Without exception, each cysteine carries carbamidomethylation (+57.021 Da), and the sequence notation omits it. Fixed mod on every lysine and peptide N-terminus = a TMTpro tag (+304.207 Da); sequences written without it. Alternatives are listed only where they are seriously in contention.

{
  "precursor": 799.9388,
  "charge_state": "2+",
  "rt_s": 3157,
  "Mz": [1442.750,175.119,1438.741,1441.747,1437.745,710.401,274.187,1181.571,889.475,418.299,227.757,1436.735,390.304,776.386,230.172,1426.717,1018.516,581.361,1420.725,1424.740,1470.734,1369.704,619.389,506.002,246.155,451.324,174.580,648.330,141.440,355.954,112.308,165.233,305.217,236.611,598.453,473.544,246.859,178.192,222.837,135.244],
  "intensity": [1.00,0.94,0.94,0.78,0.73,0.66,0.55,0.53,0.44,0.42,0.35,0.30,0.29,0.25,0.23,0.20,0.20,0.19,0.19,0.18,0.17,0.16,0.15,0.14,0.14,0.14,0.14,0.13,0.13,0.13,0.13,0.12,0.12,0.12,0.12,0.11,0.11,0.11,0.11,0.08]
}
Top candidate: LYEIGAGTSEVR
Estimated confidence: 99%
Formula: C64[13C]7H116N16[15N]2O23
Calculated monoisotopic mass: 1597.8636 Da
Bond coverage: 7 of 11
Protein's organism: Homo sapiens
Precursor neutral mass: 1597.863 Da
Stretches of unproven order: G5-A6, G7-E10
Annotation: 175.119 is y1+, 710.401 is b3+, 274.187 is y2+, 1181.571 is y11+, 889.475 is y9+, 418.299 is b1+, 390.304 is a1+, 776.386 is y8+, 1018.516 is y10+, 581.361 is b2+, 1424.740 is b11+, 648.330 is y6+

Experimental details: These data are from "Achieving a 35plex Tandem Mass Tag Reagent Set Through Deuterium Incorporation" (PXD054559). Sample source (organism): Homo sapiens. Experimental condition: material: cells. enzyme=trypsin. Fragmented by HCD.